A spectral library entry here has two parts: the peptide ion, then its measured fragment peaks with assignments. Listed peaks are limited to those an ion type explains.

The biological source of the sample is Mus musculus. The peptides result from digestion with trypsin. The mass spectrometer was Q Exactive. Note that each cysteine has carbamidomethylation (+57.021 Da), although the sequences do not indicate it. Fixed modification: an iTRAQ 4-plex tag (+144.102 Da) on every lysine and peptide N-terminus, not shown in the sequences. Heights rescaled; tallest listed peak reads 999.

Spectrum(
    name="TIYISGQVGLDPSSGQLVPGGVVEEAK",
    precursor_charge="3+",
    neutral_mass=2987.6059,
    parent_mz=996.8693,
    mz=[136.076, 145.108, 185.092, 186.087, 212.103, 246.156, 291.214, 311.171, 359.240, 362.252, 457.204, 491.294, 494.310, 522.305, 620.338, 635.388, 704.412, 719.406, 722.422, 907.500, 932.517, 1006.567, 1029.570, 1063.591],
    ab=[217, 399, 153, 115, 214, 177, 819, 479, 275, 413, 211, 173, 195, 809, 293, 486, 177, 191, 168, 408, 155, 149, 999, 131],
    assignment=["Imm-Y", "tag ion", "int(PS)", "int(GQ)", "int(PGG)", "b1", "y1", "int(VPGG)", "b2", "y2", "int(PSSGQ)", "y3", "a3", "b3", "y4", "b4", "b5-18", "y5", "b5", "b7", "y8", "b8", "y9", "b9"]
)
Probability: 90%